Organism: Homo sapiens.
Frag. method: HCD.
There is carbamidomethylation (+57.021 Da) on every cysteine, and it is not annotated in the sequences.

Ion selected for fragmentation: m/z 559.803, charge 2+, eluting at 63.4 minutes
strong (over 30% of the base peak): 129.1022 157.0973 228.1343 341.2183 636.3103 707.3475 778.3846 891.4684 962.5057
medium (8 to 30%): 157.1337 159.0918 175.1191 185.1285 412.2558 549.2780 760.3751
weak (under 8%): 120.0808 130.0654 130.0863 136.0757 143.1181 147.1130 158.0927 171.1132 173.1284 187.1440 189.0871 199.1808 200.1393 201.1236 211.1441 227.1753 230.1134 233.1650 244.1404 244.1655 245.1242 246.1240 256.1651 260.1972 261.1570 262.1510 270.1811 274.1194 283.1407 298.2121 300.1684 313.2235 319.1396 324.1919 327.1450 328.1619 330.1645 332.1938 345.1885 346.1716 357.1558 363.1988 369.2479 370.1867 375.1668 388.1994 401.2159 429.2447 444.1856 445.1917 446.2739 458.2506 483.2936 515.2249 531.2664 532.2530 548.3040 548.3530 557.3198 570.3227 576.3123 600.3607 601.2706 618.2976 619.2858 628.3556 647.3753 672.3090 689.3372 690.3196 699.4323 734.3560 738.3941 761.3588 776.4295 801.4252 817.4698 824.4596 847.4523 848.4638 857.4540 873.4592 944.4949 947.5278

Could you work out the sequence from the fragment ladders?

Precursor record: m/z 559.803 | charge 2+ | neutral mass 1117.591 Da.

The y ions, taken from the C-terminus, build up from water plus a proton (19.018):
y1 175.1191: +156.1013 = R
y2 262.1510: +87.0319 = S
y3 363.1988: +101.0478 = T
y4 549.2780: +186.0792 = W
y5 636.3103: +87.0323 = S
y6 707.3475: +71.0372 = A
y7 778.3846: +71.0371 = A
y8 891.4684: +113.0838 = L/I
y9 962.5057: +71.0373 = A
From the final y ion to the full peptide (MH+): 156.09 = perhaps R, or G + V (order unknown)

b series, N-terminal residue first, counted from a proton (1.007):
b? 157.0973: +156.0900 = perhaps R, or G + V (order unknown)
b? 228.1343: +71.0370 = A
b? 341.2183: +113.0840 = L/I
b? 412.2558: +71.0375 = A
b? 483.2936: +71.0378 = A
b? 570.3227: +87.0291 = S
b? 857.4540: +287.1313 = perhaps M + R, or T + W (order unknown)
Subtract the last b ion from the whole peptide (MH+, less water): 243.13 = perhaps D + K, or R + S (order unknown)

Sequence with mass gaps: <156.0900>ALAASWTSR. Read L as L or I.

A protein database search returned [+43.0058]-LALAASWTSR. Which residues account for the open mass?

The gap of 156.0900 is [+43.0058]-L, calculated 156.090.
Its calculated mass is 1117.588 Da, and the precursor gives 1117.591.

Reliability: very strong
Ion assignments: 129.1022 = a1 | 157.0973 = b1 | 157.1337 = internal AL-CO | 158.0927 = y1-NH3 | 159.0918 = immonium W | 175.1191 = y1 | 185.1285 = internal AL | 189.0871 = internal TS | 200.1393 = a2 | 228.1343 = b2 | 230.1134 = internal AAS | 244.1404 = y2-H2O | 245.1242 = y2-NH3 | 246.1240 = internal SW-CO | 256.1651 = internal ALA | 262.1510 = y2 | 274.1194 = internal SW | 313.2235 = a3 | 341.2183 = b3 | 345.1885 = y3-H2O | 346.1716 = y3-NH3 | 357.1558 = internal SWT-H2O | 363.1988 = y3 | 375.1668 = internal SWT | 412.2558 = b4 | 483.2936 = b5 | 531.2664 = y4-H2O | 532.2530 = y4-NH3 | 549.2780 = y4 | 570.3227 = b6 | 618.2976 = y5-H2O | 619.2858 = y5-NH3 | 636.3103 = y5 | 689.3372 = y6-H2O | 690.3196 = y6-NH3 | 707.3475 = y6 | 738.3941 = b7-H2O | 760.3751 = y7-H2O | 761.3588 = y7-NH3 | 778.3846 = y7 | 857.4540 = b8 | 873.4592 = y8-H2O | 891.4684 = y8 | 962.5057 = y9